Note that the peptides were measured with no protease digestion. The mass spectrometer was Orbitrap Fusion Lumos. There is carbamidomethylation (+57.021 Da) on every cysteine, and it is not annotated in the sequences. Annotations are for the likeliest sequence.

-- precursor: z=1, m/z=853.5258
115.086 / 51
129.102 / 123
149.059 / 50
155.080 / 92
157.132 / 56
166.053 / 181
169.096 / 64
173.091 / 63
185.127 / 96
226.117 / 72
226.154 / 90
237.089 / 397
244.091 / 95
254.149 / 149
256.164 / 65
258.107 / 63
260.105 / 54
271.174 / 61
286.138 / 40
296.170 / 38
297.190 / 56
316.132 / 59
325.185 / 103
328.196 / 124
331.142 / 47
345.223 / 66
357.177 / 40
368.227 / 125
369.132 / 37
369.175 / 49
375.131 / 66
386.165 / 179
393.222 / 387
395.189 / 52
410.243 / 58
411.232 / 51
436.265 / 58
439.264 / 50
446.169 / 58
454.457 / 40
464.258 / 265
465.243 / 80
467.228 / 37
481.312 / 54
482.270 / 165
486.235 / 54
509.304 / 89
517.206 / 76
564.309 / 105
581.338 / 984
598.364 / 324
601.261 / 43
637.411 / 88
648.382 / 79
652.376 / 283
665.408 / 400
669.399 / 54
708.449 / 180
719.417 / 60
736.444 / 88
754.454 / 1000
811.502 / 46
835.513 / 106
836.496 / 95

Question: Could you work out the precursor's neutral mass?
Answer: 852.519 Da, i.e. (m/z − 1.00728) × 1.

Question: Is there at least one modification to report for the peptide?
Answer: None.

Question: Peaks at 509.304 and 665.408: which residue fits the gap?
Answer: The match is arginine (R): gap 156.104, residue mass 156.101.

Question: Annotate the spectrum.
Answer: 157.132 -> a2 | 185.127 -> b2 | 226.117 -> int. APG | 254.149 -> int. PGV | 256.164 -> b3 | 325.185 -> int. APGV | 345.223 -> y3 | 410.243 -> b5 | 481.312 -> a6 | 509.304 -> b6 | 581.338 -> y6-NH3 | 598.364 -> y6 | 637.411 -> a7 | 648.382 -> b7-NH3 | 652.376 -> y7-NH3 | 665.408 -> b7 | 669.399 -> y7 | 708.449 -> a8 | 719.417 -> b8-NH3 | 736.444 -> b8 | 835.513 -> precursor-H2O | 836.496 -> precursor-NH3

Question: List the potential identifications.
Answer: ALAPGVRAV (secure, 99%)

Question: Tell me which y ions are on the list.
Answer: y3, y6 and y7.

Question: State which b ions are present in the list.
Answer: b2, b3, b5, b6, b7 and b8.

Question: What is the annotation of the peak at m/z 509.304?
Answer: m/z 509.304 is labelled b6, which refers to the first 6 residues (ALAPGV), charge 1+.

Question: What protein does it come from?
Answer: E3 ubiquitin-protein ligase RNF114 (RNF114, Q9Y508, Homo sapiens), residues 70 to 78.